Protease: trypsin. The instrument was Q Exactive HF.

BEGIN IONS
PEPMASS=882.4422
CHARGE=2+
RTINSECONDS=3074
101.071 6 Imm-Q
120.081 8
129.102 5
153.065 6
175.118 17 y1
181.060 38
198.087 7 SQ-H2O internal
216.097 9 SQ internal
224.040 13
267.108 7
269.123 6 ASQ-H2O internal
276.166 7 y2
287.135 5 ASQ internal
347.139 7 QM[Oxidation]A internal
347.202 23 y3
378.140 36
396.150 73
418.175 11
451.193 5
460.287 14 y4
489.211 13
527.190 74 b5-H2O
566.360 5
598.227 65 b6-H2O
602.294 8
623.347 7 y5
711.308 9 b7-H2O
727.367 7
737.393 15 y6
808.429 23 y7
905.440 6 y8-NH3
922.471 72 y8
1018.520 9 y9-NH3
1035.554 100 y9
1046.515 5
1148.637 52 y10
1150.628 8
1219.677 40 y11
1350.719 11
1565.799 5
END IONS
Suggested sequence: [Gln->pyro-Glu]-QASQM[Oxidation]AILNANYIATR [near certain, 99%]
Molecular formula: C75H122N22O25S; Calculated mass: 1762.8672 Da; Precursor mass error: +1.5 ppm; Explained intensity: 68%; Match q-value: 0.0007; Order taken from the database: Q1-M5